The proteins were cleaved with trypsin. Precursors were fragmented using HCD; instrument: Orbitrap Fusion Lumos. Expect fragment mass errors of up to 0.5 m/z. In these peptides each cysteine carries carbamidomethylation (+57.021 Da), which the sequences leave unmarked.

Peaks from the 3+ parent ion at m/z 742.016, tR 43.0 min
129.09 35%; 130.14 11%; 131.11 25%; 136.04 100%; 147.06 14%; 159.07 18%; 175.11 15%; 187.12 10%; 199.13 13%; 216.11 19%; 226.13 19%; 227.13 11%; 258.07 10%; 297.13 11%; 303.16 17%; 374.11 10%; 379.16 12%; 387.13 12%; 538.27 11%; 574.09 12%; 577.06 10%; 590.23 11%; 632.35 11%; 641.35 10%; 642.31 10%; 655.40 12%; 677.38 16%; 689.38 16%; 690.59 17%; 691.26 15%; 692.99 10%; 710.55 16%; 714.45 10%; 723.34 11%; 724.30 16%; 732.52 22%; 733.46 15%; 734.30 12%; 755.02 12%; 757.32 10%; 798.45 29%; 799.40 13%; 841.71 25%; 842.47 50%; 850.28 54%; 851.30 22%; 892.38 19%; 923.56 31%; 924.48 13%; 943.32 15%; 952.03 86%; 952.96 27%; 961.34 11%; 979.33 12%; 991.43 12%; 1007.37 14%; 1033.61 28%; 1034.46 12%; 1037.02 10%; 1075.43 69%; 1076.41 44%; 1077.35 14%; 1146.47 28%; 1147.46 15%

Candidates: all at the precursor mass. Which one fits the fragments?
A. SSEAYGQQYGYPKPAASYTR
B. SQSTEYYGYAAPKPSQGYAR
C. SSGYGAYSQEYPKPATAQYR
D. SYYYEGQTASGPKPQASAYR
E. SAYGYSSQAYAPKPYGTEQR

Selected: E, SAYGYSSQAYAPKPYGTEQR. The b and y ions that match come to 7 for A, 6 for B, 2 for C, 3 for D and 19 for E.

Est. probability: 99%
Labelled peaks: 136.04 = Y immonium; 159.07 = b2; 175.11 = y1; 303.16 = y2; 379.16 = b4; 538.27 = y9++; 590.23 = y5; 655.40 = y11++; 691.26 = y12++; 755.02 = y13++; 798.45 = y14++; 850.28 = y7; 851.30 = y7 isotope; 923.56 = y16++; 952.03 = y17++; 961.34 = b18++ or y8-NH3; 1033.61 = y18++; 1075.43 = y9; 1076.41 = y9 isotope; 1146.47 = y10; 1147.46 = y10 isotope